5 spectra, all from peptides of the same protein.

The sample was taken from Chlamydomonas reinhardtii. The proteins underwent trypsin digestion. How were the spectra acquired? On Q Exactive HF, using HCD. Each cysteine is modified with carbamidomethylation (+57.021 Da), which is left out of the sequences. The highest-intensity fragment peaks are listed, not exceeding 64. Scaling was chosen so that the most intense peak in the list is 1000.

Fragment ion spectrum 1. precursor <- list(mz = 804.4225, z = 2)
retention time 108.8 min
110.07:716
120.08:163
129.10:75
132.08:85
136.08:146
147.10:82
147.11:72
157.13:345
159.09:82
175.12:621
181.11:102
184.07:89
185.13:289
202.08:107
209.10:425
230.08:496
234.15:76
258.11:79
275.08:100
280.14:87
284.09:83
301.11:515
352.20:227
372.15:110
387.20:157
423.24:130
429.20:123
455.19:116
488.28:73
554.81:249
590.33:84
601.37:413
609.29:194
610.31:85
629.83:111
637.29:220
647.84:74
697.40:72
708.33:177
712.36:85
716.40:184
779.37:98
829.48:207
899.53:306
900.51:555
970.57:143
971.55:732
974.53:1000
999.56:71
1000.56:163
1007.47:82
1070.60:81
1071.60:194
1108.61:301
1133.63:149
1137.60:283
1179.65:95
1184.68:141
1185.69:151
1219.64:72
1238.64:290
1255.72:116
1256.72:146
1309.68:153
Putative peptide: ALEDAHAALDLALER - 0.99
Labelled peaks: [(175.12, "y_1"), (488.28, "y_4"), (601.37, "y_5"), (716.40, "y_6"), (829.48, "y_7"), (900.51, "y_8"), (971.55, "y_9"), (1108.61, "y_10"), (554.81, "y_10++"), (1179.65, "y_11"), (590.33, "y_11++"), (647.84, "y_12++"), (712.36, "y_13++"), (185.13, "b_2"), (429.20, "b_4"), (637.29, "b_6"), (708.33, "b_7"), (779.37, "b_8"), (157.13, "a_2"), (609.29, "a_6"), (181.11, "internal AH-CO"), (209.10, "internal AH"), (280.14, "internal AHA"), (110.07, "imm(H)")]
Probable second peptide in the scan: NDAATYPYLTLPDR, charge 2, m/z 805.40; its peaks: b_2 230.08, b_3 301.11, b_4 372.15, y_3 387.20, y_8 974.53, y_9 1137.60, y_10 1238.64, y_11 1309.68

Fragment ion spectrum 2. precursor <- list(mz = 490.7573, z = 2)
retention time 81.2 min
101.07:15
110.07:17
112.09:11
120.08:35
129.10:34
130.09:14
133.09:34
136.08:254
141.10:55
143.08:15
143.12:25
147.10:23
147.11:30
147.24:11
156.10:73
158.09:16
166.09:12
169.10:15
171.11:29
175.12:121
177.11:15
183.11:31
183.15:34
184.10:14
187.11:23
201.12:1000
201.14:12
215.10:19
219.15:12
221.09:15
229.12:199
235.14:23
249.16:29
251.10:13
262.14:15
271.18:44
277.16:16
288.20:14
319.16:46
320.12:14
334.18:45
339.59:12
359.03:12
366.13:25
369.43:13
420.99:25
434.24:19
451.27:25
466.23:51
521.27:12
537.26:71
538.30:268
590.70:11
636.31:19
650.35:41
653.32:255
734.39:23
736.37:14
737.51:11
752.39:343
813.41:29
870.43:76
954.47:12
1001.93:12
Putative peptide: DIVDSYLR - 0.99
Labelled peaks: [(175.12, "y_1"), (288.20, "y_2"), (451.27, "y_3"), (538.30, "y_4"), (653.32, "y_5"), (752.39, "y_6"), (229.12, "b_2"), (158.09, "y_1-NH3"), (271.18, "y_2-NH3"), (434.24, "y_3-NH3"), (521.27, "y_4-NH3"), (734.39, "y_6-H2O"), (201.12, "a_2"), (187.11, "internal VD-CO"), (215.10, "internal VD"), (249.16, "internal YL-CO"), (251.10, "internal SY"), (277.16, "internal YL"), (366.13, "internal DSY"), (112.09, "imm(R-NH3)"), (136.08, "imm(Y)")]

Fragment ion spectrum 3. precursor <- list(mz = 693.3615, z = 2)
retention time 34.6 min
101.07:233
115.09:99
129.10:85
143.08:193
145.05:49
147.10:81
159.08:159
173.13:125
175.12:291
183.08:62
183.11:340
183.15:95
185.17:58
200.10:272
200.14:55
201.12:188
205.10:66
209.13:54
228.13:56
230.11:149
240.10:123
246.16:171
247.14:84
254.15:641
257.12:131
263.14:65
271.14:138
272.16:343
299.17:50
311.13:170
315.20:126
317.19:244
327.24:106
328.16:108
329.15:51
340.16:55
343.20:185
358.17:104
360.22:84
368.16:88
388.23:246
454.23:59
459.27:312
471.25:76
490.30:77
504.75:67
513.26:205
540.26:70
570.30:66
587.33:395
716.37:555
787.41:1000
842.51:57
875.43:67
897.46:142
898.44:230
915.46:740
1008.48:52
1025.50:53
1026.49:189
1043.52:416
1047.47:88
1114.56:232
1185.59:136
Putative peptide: LSAAQQAEQAAAAR - 0.99
Labelled peaks: [(175.12, "y_1"), (246.16, "y_2"), (317.19, "y_3"), (388.23, "y_4"), (459.27, "y_5"), (587.33, "y_6"), (716.37, "y_7"), (787.41, "y_8"), (915.46, "y_9"), (1043.52, "y_10"), (1114.56, "y_11"), (1185.59, "y_12"), (201.12, "b_2"), (272.16, "b_3"), (343.20, "b_4"), (471.25, "b_5"), (570.30, "y_6-NH3"), (897.46, "y_9-H2O"), (898.44, "y_9-NH3"), (1025.50, "y_10-H2O"), (1026.49, "y_10-NH3"), (513.26, "y_10-H2O++"), (183.11, "b_2-H2O"), (254.15, "b_3-H2O"), (454.23, "b_5-NH3"), (173.13, "a_2"), (315.20, "a_4"), (115.09, "internal AA-CO"), (143.08, "internal AA"), (159.08, "internal SA"), (200.10, "internal AQ"), (230.11, "internal SAA"), (257.12, "internal QQ"), (271.14, "internal AAQ"), (311.13, "internal QAE-H2O"), (328.16, "internal AQQ"), (329.15, "internal QAE"), (358.17, "internal SAAQ"), (101.07, "imm(Q)")]

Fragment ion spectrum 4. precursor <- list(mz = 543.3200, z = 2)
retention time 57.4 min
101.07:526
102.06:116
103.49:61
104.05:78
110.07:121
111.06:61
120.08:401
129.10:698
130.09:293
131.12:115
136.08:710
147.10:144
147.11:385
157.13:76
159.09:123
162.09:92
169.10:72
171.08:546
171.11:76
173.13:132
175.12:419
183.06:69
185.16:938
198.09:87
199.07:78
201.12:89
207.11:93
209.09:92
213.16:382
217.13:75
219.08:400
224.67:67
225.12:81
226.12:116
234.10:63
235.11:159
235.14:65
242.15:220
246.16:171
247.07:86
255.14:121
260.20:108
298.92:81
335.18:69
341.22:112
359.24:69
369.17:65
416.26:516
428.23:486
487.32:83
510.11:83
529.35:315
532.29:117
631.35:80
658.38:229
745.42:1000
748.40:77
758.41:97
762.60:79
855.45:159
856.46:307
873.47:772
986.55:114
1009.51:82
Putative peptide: VLQSELGLAR - 0.99
Labelled peaks: [(175.12, "y_1"), (246.16, "y_2"), (359.24, "y_3"), (416.26, "y_4"), (529.35, "y_5"), (658.38, "y_6"), (745.42, "y_7"), (873.47, "y_8"), (213.16, "b_2"), (341.22, "b_3"), (856.46, "y_8-NH3"), (428.23, "y_8-H2O++"), (185.16, "a_2"), (171.11, "internal LG"), (242.15, "internal LQ"), (101.07, "imm(Q)"), (102.06, "imm(E)")]

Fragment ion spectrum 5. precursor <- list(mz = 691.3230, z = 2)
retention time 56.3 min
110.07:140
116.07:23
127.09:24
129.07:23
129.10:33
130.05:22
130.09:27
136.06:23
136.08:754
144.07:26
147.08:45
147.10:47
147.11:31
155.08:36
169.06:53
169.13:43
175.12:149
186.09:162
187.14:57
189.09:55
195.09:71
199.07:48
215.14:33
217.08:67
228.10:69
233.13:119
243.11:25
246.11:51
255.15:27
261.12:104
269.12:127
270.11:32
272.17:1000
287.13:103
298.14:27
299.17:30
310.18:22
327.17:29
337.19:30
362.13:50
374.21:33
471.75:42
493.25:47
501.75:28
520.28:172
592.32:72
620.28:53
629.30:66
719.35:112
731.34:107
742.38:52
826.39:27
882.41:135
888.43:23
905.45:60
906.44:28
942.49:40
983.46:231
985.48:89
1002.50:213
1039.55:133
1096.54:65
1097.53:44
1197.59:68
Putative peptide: DTYPYLNQDPR - 0.99
Labelled peaks: [(175.12, "y_1"), (272.17, "y_2"), (629.30, "y_5"), (742.38, "y_6"), (905.45, "y_7"), (1002.50, "y_8"), (501.75, "y_8++"), (217.08, "b_2"), (255.15, "y_2-NH3"), (888.43, "y_7-NH3"), (985.48, "y_8-NH3"), (493.25, "y_8-NH3++"), (199.07, "b_2-H2O"), (362.13, "b_3-H2O"), (189.09, "a_2"), (233.13, "internal YP-CO"), (243.11, "internal NQ"), (261.12, "internal YP"), (374.21, "internal PYL"), (731.34, "internal PYLNQD"), (136.08, "imm(Y)")]

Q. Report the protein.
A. Uncharacterized protein (CHLRE_08g367250v5, A0A2K3DGY1).